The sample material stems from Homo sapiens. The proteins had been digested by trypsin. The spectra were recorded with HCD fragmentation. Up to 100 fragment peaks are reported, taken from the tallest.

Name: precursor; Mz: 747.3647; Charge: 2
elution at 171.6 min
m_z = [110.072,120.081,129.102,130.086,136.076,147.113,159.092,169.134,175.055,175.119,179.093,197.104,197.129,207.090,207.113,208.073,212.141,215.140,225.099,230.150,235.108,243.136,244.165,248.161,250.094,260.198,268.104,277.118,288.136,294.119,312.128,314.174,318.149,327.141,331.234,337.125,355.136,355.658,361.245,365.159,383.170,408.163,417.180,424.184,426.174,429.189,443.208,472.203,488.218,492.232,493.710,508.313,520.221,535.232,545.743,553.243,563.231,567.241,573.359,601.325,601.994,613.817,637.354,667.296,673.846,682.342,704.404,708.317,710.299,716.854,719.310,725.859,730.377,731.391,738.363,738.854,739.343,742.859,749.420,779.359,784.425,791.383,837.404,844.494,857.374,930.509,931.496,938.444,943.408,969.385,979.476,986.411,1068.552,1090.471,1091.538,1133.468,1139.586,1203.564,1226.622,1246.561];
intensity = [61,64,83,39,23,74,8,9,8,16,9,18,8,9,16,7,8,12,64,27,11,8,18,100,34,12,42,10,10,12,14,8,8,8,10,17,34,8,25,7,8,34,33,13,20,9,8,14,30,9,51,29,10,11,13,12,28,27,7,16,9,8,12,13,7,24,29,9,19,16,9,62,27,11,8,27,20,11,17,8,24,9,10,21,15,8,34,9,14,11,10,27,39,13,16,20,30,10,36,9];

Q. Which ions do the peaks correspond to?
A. y1 (147.113) | y2 (248.161) | y3 (361.245) | y4 (508.313) | y5 (637.354) | y6 (784.425) | y7 (931.496) | y8 (1068.552) | y9 (1139.586) | y10 (1226.622) | y10^2 (613.817) | y11^2 (682.342) | b2 (268.104) | b3 (355.136) | b4 (426.174) | b5 (563.231) | b6 (710.299) | b6^2 (355.658) | b7 (857.374) | b7^2 (429.189) | b8 (986.411) | b8^2 (493.710) | b9 (1133.468) | b9^2 (567.241) | b10 (1246.561) | y1-18 (129.102) | y1-17 (130.086) | y2-18 (230.150) | b2-18 (250.094) | b3-18 (337.125) | b4-18 (408.163) | a3 (327.141) | precursor-18^2 (738.363) | precursor-17^2 (738.854) | internal HS-28 (197.104) | internal LT-18 (197.129) | internal LT (215.140) | internal HS (225.099) | internal FE (277.118) | internal FFE (424.184) | imm(H) (110.072) | imm(F) (120.081)

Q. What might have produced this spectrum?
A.
1. [+43.0058]-SHSAHFFEFLTK (0.99)

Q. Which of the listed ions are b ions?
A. b2, b3, b4, b5, b6, b7, b8, b9 and b10.